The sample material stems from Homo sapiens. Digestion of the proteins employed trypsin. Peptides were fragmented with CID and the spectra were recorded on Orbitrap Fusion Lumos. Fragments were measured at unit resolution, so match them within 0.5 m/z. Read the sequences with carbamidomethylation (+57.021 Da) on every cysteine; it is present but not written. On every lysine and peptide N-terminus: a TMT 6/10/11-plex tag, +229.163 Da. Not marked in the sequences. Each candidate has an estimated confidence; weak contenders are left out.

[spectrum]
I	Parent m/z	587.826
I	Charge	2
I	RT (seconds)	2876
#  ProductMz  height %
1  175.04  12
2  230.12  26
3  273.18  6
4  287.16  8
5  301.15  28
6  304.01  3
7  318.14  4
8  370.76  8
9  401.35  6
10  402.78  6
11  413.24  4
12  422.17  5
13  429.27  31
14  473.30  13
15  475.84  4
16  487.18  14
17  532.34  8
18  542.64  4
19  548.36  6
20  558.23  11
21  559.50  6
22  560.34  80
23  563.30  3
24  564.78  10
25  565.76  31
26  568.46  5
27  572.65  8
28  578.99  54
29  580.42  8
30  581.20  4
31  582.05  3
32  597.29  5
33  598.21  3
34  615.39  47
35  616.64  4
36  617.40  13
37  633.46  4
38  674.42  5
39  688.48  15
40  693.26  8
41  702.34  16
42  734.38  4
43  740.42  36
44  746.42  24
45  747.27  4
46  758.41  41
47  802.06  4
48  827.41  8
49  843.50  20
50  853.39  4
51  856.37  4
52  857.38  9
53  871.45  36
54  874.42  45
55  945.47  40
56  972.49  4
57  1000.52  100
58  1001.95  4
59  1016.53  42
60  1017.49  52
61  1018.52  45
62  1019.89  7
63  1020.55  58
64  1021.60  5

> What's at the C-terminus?
Arginine [R].

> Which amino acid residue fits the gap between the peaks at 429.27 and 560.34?
A gap of 131.07 fits methionine (M), residue mass 131.04.

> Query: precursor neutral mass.
Taking the proton mass 1.00728 off the m/z and then multiplying by 2 gives 1173.637 Da.

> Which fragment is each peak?
y1	175.04
a1	273.18
y2-NH3	287.16
b1	301.15
y2	304.01
a2	401.35
b2	429.27
a3	532.34
b3	560.34
prec-H2O^2+	578.99
y5-H2O	597.29
y5	615.39
b5-H2O	740.42
y6	746.42
y6 M+1	747.27
b5	758.41
a6	843.50
b6-H2O	853.39
y7-H2O	856.37
y7-NH3	857.38
b6	871.45
y7	874.42
a7	972.49
b7	1000.52

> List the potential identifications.
1. AQMPTIER: 0.99

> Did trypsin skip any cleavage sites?
No missed sites.

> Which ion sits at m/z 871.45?
Peak m/z 871.45 -> b6: the first 6 residues (AQMPTI), charge 1+.